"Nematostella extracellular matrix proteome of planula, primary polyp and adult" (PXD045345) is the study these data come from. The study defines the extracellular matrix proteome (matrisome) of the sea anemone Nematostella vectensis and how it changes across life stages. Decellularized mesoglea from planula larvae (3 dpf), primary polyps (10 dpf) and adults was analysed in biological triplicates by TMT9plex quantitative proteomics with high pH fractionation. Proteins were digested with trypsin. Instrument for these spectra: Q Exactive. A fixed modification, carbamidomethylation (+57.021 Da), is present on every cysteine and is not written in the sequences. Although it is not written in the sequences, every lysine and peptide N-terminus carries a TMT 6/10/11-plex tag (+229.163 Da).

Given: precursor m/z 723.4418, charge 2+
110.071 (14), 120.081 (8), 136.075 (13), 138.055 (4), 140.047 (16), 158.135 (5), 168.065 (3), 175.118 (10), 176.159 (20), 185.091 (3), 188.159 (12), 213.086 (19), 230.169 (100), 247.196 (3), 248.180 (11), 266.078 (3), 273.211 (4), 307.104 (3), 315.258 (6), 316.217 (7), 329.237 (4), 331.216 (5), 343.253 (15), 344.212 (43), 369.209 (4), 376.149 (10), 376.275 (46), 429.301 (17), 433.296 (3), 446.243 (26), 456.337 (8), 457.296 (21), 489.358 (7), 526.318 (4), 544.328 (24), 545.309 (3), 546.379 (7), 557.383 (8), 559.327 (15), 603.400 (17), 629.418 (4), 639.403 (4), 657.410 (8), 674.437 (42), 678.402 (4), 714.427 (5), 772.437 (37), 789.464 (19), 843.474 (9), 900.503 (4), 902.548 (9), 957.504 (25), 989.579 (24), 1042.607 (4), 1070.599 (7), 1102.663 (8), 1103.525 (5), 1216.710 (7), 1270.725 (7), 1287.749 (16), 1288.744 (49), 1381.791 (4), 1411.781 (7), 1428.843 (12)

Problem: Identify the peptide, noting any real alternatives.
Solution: NISIDAGGIK - confident

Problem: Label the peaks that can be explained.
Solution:
y1 +K 376.275
y2 +I 489.358
y3 +G 546.379
y4 +G 603.400
y5 +A 674.437
y6 +D 789.464
y7 +I 902.548
y8 +S 989.579
y9 +I 1102.663
b1 +N 344.212
b2 +I 457.296
b3 +S 544.328
b4 +I 657.410
b5 +D 772.437
b6 +A 843.474
b7 +G 900.503
b9 +GI 1070.599
b3-H2O 526.318
b4-H2O 639.403
a1 316.217
a2 429.301
a4 629.418
a9 1042.607
precursor-H2O(2+) 714.427
cleaved tag 230.169

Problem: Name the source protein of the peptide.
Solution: Uncharacterized protein (NEMVEDRAFT_v1g213259, A7SJL2), residues 145 to 154.

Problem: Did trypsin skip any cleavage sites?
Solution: No missed cleavages.

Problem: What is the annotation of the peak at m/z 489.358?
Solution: The peak at m/z 489.358 comes from y2, that is, the last 2 residues (IK), charge 1+.